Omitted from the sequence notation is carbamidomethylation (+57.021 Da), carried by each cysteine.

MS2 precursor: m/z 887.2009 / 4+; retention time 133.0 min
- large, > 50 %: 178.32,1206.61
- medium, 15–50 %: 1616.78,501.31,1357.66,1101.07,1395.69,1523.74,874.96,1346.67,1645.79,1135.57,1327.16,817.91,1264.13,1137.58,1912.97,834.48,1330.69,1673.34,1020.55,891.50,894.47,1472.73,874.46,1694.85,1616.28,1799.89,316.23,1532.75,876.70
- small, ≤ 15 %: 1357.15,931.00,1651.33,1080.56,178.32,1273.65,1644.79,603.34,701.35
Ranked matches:
#1 LKGQGSVFGEDNPNPELLFVDHIEHGPLPFSR (confidence 99%)
Share of listed intensity explained: 77%
Bond coverage: 17 of 31
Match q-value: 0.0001
Annotation:
ion	m/z
z21 2+	1206.61
z29 2+ isotope	1616.78
c5	501.31
z24 2+ isotope	1357.66
z19 2+	1101.07
c25 2+	1395.69
z27 2+	1523.74
z15 2+ isotope	874.96
c13	1346.67
c11	1135.57
c24 2+	1327.16
z14 2+	817.91
z22 2+	1264.13
c21 2+	1137.58
c18	1912.97
c8	834.48
c10	1020.55
c9	891.50
z8	894.47
c27 2+	1472.73
z15 2+	874.46
c31 2+	1694.85
z29 2+	1616.28
c17	1799.89
c3	316.23
z24 2+	1357.15
z16 2+	931.00
c30 2+	1651.33
z11	1273.65
z30 2+	1644.79
z5	603.34

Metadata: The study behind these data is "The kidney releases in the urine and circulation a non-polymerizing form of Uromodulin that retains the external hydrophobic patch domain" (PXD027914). The sample: organism: Homo sapiens; method: Orbitrap Fusion Lumos, trypsin digest, EThcD. Proteins were digested with trypsin. Method used for fragmentation: EThcD.